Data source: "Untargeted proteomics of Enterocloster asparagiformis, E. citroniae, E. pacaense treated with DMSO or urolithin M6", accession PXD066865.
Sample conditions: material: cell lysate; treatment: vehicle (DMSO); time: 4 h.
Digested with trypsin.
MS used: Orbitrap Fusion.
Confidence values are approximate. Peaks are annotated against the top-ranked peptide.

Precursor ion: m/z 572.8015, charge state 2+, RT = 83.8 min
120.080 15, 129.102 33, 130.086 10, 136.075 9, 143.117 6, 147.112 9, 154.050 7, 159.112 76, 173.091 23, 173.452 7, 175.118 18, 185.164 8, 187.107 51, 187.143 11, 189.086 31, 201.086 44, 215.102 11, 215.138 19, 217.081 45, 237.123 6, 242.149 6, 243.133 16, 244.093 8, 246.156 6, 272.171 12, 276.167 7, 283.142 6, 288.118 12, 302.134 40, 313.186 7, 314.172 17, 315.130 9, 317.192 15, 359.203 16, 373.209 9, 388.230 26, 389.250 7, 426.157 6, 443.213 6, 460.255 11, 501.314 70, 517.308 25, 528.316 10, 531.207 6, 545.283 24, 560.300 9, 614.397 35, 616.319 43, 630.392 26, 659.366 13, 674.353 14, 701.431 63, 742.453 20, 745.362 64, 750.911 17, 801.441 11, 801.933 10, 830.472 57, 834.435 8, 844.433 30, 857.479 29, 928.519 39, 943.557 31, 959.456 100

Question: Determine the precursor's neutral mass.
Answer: Neutral mass = 2 × (m/z − 1.00728) = 1143.588 Da.

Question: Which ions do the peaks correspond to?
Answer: 175.12 is y(1), 246.16 is y(2), 317.19 is y(3), 388.23 is y(4), 501.31 is y(5), 614.40 is y(6), 742.45 is y(7), 857.48 is y(8), 928.52 is y(9), 217.08 is b(2), 288.12 is b(3), 531.21 is b(5), 189.09 is a(2), 315.13 is internal ADQ

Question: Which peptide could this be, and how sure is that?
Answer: SEADQILAAAR
Confidence: near certain
Probably mixed in: SVDVEAWSPR, charge 2, m/z 573.28; its peaks: 187.11 is b(2), 272.17 is y(2), 302.13 is b(3), 359.20 is y(3), 545.28 is y(4), 616.32 is y(5), 745.36 is y(6), 844.43 is y(7), 959.46 is y(8)